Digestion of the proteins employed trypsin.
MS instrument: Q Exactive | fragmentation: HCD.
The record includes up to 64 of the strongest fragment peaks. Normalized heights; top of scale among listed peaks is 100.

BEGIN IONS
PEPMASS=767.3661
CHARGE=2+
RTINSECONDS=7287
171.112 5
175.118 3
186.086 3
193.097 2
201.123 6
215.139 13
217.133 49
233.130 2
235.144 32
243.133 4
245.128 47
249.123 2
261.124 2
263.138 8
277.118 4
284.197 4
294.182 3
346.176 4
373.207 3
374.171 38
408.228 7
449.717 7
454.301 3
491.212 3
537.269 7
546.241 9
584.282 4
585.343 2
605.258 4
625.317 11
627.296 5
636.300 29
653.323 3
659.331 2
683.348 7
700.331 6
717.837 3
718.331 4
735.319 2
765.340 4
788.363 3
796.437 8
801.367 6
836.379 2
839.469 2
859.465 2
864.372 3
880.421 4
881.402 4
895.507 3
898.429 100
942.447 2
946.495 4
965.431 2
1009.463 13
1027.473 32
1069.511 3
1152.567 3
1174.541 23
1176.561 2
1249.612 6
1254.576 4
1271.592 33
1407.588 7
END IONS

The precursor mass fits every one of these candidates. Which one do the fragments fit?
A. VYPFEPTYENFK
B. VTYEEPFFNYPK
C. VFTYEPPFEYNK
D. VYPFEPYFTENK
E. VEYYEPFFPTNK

It is A, VYPFEPTYENFK.

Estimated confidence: 99%
Annotation: 233.130: int. YP-CO | 235.144: a2 | 245.128: b2-H2O | 249.123: int. FE-CO | 261.124: int. YP | 263.138: b2 | 277.118: int. FE | 294.182: y2 | 374.171: int. PFE | 408.228: y3 | 449.717: y7++ | 491.212: int. EPTY | 537.269: y4 | 605.258: int. PTYEN | 627.296: y10-H2O++ | 636.300: b5 | 700.331: y5 | 717.837: y11++ | 801.367: y6 | 880.421: y7-H2O | 881.402: y7-NH3 | 898.429: y7 | 1009.463: y8-H2O | 1027.473: y8 | 1174.541: y9 | 1254.576: y10-NH3 | 1271.592: y10
Likely co-fragmented peptide: HFEGLVIVPTEDEAC[Carbamidomethyl]AGC[Carbamidomethyl]GIK, charge 3, m/z 768.03; its peaks: 584.282: b5 | 683.348: b6 | 765.340: y7 | 796.437: b7 | 836.379: y8 | 895.507: b8 | 1407.588: y13